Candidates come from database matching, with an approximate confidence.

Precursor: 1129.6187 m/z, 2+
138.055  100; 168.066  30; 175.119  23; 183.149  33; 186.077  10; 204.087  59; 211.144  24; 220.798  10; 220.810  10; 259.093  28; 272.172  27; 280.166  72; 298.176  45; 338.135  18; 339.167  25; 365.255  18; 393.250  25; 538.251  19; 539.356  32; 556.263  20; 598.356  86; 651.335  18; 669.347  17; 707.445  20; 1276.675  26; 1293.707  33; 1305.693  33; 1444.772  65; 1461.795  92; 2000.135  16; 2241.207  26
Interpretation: EEPLSLKPAPPPISGPGYRPR (prob. 0.90)
PTMs: none; Theoretical neutral mass: 2257.2219 Da; Bonds covered: 7 of 20; Protein's organism: Equus caballus; Neutral mass: 2257.223 Da
Annotation:
1461.795 y(14)
280.166 int(PLS-H2O)
1444.772 y(14)-NH3
298.176 int(PLS)
1293.707 y(12)
539.356 int(PLSLK)
259.093 b(2)
272.172 y(2)
1276.675 y(12)-NH3
175.119 y(1)
556.263 b(5)
538.251 b(5)-H2O
651.335 b(6)-H2O
338.135 b(3)-H2O
669.347 b(6)
2000.135 y(19)

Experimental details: The material is from Equus caballus. Sample details: material: synovial fluid; health: osteochondrosis; extract: ProteoMiner low-abundance protein enrichment, on-bead tryptic digest. Proteolytic enzyme: trypsin. Instrument: Q Exactive.